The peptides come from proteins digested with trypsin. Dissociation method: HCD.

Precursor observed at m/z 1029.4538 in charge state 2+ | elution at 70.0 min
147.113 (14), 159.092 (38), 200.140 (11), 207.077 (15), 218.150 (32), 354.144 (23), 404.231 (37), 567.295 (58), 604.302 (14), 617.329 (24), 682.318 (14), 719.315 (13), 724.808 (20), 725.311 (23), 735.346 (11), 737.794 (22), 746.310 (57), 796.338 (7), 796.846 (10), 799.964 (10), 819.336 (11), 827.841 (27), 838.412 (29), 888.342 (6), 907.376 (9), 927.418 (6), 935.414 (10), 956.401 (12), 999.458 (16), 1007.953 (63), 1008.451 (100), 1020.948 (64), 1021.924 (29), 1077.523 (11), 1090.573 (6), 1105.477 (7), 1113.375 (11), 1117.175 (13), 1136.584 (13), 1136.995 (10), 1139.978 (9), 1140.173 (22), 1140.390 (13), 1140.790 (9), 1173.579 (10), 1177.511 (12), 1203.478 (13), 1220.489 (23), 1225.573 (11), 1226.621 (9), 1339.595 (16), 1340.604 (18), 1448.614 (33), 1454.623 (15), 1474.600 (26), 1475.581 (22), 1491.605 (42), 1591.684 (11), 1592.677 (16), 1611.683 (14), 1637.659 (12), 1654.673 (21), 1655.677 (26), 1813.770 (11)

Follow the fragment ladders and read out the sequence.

The precursor ion at m/z 1029.4538 carries charge 2+, so its neutral mass is 2056.893 Da.

y ladder as read from the C-terminus, with water plus a proton (19.018) as the base:
y1 147.113: +128.095 = K
y2 218.150: +71.037 = A
y3 404.231: +186.081 = W
y4 567.295: +163.064 = Y
y5 682.318: +115.023 = D
y? 838.412: +156.094 = perhaps R, or G + V (order unknown)
y? 1339.595: +501.183 = an unresolved gap
y? 1454.623: +115.028 = D
y? 1591.684: +137.061 = H
The whole peptide (MH+) lies 466.22 above the last y ion, matching an unresolved gap

Reading the b ions from the N-terminus, with a proton (1.007) as the start:
b1 207.077: +206.070 = Y with the terminal +43.01
b2 354.144: +147.067 = F
b? 719.315: +365.171 = an unresolved gap
b? 1105.477: +386.162 = an unresolved gap
b? 1220.489: +115.012 = D
b? 1491.605: +271.116 = perhaps D + R (order unknown)
b? 1654.673: +163.068 = Y
From the final b ion to the whole peptide (MH+ minus water): 385.22 = an unresolved gap

The complement of y 1591.684 lies 113.08 from b 354.144: L/I

The steps fix [+43.0058]-YFLHD[386.162]D[156.094]DYWAK, where a mass stands for residues that they leave open. Any L could be I.

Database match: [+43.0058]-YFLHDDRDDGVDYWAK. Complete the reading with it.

386.162 Da is DRD, whose residues add up to 386.155.
156.094 Da is GV, whose residues add up to 156.090.
Total: 2056.892 Da calculated, 2056.893 Da from the precursor.

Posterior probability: 99%
Annotated peaks: 147.113 y1, 218.150 y2, 404.231 y3, 567.295 y4, 682.318 y5, 838.412 y7, 1339.595 y11, 1454.623 y12, 1591.684 y13, 796.338 y13++, 207.077 b1, 354.144 b2, 719.315 b5, 1105.477 b8, 1220.489 b9, 1491.605 b12, 746.310 b12++, 1654.673 b13, 827.841 b13++, 956.401 b15++, 200.140 y2-H2O, 935.414 y8-H2O, 1203.478 b9-NH3, 1474.600 b12-NH3, 737.794 b12-NH3++, 1637.659 b13-NH3, 819.336 b13-NH3++, 1020.948 prec-NH3++, 159.092 imm(W), 796.846 y13++ M+1, 1340.604 y11 M+1, 1592.677 y13 M+1, 1655.677 b13 M+1